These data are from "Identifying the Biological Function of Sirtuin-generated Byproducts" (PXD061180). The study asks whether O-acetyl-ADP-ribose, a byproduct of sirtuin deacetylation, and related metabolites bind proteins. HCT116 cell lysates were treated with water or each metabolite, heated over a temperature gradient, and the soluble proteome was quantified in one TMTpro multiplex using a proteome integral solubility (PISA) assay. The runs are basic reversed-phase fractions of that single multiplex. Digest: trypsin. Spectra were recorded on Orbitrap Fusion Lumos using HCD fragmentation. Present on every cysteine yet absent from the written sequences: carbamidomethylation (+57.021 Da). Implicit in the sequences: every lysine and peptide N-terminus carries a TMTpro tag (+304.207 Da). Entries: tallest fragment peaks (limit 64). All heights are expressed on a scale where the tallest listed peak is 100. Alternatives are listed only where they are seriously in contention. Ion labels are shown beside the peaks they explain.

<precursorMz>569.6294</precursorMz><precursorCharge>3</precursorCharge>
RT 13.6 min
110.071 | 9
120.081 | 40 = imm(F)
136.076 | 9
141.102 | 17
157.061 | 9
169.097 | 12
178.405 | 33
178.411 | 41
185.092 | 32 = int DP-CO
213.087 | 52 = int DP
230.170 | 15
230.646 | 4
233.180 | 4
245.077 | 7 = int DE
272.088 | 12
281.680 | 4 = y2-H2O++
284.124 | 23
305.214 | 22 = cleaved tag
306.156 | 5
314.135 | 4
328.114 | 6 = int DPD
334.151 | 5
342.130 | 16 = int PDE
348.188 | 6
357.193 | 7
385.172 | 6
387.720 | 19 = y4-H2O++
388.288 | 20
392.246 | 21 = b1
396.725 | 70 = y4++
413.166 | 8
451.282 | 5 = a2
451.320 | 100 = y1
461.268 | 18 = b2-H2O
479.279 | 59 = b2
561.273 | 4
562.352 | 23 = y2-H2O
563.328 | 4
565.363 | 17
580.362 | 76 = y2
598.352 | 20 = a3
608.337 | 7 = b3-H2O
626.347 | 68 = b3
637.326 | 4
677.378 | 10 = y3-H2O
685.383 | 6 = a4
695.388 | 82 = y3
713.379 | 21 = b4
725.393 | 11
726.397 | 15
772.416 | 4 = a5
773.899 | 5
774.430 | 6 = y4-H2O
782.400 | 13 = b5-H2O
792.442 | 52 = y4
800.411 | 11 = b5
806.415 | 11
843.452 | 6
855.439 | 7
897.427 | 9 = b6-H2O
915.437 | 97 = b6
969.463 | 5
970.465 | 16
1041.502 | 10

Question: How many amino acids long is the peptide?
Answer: 10 residues in total.

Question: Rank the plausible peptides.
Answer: SSFSSDPDEK (0.99)

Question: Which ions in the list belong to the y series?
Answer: y1, y2, y3 and y4.

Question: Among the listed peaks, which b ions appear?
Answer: b1, b2, b3, b4, b5 and b6.

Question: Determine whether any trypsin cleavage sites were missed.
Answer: Missed sites: 0.

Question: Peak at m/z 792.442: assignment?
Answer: The ion y4 gives the peak at m/z 792.442; it corresponds to the last 4 residues (PDEK), charge 1+.